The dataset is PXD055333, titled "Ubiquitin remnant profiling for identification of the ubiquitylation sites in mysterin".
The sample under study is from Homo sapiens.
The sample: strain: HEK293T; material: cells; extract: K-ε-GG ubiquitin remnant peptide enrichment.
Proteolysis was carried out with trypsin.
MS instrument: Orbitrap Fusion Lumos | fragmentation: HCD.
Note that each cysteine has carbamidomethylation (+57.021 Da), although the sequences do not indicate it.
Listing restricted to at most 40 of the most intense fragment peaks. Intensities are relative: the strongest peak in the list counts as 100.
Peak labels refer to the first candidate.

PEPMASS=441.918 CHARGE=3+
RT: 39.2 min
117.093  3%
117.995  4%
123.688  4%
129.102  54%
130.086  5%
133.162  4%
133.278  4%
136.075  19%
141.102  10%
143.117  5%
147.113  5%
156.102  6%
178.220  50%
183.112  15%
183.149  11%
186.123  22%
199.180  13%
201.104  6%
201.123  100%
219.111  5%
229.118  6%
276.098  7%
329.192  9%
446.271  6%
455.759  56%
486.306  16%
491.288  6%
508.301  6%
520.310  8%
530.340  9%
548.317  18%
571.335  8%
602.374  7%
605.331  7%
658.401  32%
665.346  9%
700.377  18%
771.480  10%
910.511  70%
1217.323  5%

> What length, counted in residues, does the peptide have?
Residues: 11.

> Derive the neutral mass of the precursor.
Evaluating 3 × (m/z − 1.00728) gives 1322.732 Da.

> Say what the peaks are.
186.12 = internal-GK, 201.12 = a2, 229.12 = b2, 329.19 = y3, 455.76 = y7^2, 548.32 = y9^2, 571.34 = y4, 700.38 = y5, 910.51 = y7

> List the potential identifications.
DIGKPIEK[+114.0429]GPR (confidence 99%)

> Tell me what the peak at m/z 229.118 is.
The peak at m/z 229.118 is assigned to b2, which represents the first 2 residues (DI), charge 1+.

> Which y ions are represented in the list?
y3, y4, y5, y7 and y9.

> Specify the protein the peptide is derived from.
Endothelial differentiation-related factor 1 (EDF1, O60869), residues 136 to 146.

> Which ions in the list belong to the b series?
b2.